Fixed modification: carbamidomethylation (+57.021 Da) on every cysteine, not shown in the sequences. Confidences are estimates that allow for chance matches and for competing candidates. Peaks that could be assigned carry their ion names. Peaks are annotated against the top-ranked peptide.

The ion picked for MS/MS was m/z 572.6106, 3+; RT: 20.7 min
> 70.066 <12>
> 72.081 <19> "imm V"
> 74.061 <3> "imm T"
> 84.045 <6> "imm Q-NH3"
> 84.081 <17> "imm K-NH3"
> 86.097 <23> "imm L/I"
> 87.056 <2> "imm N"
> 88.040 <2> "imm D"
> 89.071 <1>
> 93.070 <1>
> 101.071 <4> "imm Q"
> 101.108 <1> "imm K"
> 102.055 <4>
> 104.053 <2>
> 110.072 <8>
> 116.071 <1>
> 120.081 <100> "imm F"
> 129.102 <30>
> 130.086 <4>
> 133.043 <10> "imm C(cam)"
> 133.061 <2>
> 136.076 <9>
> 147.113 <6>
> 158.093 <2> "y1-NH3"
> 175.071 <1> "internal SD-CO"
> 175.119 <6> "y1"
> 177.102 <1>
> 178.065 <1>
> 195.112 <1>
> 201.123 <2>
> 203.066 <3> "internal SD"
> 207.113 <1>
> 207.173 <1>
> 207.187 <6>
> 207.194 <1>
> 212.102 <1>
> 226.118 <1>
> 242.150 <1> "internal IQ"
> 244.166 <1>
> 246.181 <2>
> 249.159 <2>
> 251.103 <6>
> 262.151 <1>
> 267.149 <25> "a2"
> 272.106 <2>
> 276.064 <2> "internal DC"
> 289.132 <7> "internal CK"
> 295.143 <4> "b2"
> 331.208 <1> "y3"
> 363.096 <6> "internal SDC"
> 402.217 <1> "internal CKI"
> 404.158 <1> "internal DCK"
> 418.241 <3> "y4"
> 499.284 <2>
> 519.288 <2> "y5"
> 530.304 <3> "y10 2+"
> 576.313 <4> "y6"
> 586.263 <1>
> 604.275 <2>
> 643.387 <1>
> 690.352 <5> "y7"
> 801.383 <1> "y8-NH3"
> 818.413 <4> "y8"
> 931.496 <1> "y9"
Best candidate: FFSDCKIQNGTSGVR, 0.99
Modified residues: only the fixed ones
Calculated monoisotopic mass: 1714.8097 Da
Precursor mass error: +0.2 ppm
Matched intensity: 69%
Cleavages seen: 10 of 14
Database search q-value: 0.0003
Protein match: Heterogeneous nuclear ribonucleoprotein H2 (Hnrnph2, P70333)
Protein positions: 30-44
Species: Mus musculus
Residues whose order the peaks leave open: S3-C5, G13-V14

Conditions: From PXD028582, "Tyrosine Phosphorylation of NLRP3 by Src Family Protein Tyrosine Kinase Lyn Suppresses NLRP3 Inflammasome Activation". This sample is of Mus musculus origin. Digestion: trypsin. MS/MS acquired on Q Exactive HF.